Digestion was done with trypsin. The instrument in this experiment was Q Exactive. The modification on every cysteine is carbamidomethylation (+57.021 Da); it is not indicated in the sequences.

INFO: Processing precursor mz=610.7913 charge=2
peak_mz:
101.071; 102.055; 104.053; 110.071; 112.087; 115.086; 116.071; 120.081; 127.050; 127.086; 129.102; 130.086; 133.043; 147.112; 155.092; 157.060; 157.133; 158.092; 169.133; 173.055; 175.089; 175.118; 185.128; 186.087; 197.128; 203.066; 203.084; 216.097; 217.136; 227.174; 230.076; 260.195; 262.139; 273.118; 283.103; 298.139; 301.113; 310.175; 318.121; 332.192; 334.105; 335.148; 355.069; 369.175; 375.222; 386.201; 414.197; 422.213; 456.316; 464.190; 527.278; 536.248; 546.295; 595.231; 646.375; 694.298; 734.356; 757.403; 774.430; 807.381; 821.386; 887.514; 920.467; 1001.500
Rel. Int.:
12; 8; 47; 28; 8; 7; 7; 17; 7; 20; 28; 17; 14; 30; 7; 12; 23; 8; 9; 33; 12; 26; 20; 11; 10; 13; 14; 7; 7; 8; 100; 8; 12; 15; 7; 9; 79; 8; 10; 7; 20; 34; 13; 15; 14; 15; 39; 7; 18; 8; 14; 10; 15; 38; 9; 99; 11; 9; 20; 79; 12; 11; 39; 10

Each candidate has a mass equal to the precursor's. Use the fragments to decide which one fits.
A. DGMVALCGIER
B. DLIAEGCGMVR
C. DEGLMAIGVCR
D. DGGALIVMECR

The answer is D.

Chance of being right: 99%
Interpreted peaks:
ion	m/z
b3	230.08
y5	694.30
b4	301.11
y6	807.38
M immonium	104.05
b5	414.20
y7	920.47
y4	595.23
y2	335.15
b2	173.06
y1	175.12
AL-28 internal	157.13
AL internal	185.13
a4	273.12
a5	386.20
C(cam) immonium	133.04
b6	527.28
GGA internal	186.09
y2-17	318.12
LI internal	227.17
y3	464.19
R-17 immonium	112.09
E immonium	102.06
y1-17	158.09
b4-18	283.10